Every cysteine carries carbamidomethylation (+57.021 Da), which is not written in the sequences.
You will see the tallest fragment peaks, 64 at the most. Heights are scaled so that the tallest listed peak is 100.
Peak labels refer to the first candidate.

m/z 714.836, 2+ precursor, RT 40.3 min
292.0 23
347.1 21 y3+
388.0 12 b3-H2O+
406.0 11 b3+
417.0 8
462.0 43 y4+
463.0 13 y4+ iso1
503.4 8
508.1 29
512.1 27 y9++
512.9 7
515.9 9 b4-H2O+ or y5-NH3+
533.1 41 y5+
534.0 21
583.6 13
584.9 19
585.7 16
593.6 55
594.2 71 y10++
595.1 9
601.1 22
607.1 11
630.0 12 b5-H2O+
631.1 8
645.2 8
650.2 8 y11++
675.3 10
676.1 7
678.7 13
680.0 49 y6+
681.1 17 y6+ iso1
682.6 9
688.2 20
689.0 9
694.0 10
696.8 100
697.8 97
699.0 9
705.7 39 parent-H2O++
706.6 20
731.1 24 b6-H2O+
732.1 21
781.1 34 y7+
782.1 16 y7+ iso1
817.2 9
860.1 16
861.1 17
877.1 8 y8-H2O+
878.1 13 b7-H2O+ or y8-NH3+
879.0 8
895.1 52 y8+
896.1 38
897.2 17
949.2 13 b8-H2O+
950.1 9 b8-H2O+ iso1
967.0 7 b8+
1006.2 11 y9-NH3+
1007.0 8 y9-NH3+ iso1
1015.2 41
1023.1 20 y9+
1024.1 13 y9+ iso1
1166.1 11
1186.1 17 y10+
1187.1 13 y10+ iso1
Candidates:
1) ELYQNTFADAEK (0.99)
Modified residues: none | Matched intensity: 46% | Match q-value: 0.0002 | Observed mass: 1427.657 Da

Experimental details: Enzymatic digestion was performed using trypsin. Fragmentation type: CID. Fragment m/z values are accurate only to about 0.5.